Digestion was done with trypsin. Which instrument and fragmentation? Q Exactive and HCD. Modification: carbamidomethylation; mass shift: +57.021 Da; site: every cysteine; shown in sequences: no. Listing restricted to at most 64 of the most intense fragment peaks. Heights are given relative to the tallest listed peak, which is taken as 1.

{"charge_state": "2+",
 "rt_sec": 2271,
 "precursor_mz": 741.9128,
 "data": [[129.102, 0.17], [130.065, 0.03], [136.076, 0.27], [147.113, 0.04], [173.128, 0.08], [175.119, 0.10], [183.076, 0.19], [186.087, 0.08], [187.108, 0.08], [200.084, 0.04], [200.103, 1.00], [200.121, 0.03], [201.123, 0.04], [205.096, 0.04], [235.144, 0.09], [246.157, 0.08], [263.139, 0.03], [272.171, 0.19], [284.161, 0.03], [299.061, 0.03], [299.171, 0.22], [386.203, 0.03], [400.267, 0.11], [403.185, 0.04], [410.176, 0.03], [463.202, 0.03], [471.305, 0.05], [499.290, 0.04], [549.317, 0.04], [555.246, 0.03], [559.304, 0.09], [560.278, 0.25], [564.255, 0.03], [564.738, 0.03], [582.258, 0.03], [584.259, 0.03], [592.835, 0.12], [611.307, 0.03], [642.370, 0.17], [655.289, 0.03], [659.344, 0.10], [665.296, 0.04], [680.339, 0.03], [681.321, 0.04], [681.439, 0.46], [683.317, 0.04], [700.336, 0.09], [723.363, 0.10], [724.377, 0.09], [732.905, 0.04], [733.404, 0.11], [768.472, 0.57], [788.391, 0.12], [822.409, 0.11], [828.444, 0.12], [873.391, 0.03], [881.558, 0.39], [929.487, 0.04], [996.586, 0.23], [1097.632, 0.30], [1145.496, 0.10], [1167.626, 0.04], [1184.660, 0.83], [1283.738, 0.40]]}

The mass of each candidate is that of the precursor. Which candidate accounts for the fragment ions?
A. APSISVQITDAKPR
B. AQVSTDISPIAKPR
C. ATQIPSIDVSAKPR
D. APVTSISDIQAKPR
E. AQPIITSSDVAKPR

B
Series b and y, matched ions: 4 for A, 17 for B, 4 for C, 4 for D and 7 for E.

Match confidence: very likely, 90%
Fragment matches:
int. IS-CO	173.128
y1	175.119
b2-NH3	183.076
int. VS	187.108
b2	200.103
int. IS	201.123
y2	272.171
b3	299.171
b4	386.203
y3	400.267
int. VSTD	403.185
y4	471.305
y10 2+	549.317
y11 2+	592.835
y12 2+	642.370
y6	681.439
prec-H2O 2+	732.905
prec-NH3 2+	733.404
y7	768.472
y8	881.558
y9	996.586
y10	1097.632
y11-NH3	1167.626
y11	1184.660
y12	1283.738